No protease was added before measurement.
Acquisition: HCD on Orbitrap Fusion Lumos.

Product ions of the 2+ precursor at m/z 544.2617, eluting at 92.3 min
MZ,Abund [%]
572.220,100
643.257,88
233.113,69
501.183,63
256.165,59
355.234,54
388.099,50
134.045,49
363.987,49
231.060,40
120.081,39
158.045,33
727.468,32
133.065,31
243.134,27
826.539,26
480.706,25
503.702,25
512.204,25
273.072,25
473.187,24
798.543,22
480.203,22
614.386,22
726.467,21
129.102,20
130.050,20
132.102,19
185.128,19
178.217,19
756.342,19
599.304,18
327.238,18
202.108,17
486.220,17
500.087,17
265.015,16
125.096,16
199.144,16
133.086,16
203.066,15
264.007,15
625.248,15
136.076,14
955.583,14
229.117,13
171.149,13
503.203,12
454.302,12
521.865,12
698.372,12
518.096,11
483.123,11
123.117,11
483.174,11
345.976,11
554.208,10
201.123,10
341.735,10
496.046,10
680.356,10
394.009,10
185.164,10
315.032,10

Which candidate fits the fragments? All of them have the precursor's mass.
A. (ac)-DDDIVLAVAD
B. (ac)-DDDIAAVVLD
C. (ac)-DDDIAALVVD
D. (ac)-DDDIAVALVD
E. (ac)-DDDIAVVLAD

Option C, (ac)-DDDIAALVVD.

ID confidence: confident
Peak identities: 130.050 a1, 134.045 y1, 158.045 b1, 233.113 y2, 256.165 int IAA, 273.072 b2, 355.234 int AALV, 388.099 b3, 473.187 a4, 483.174 b4-H2O, 501.183 b4, 554.208 b5-H2O, 572.220 b5, 625.248 b6-H2O, 643.257 b6, 756.342 b7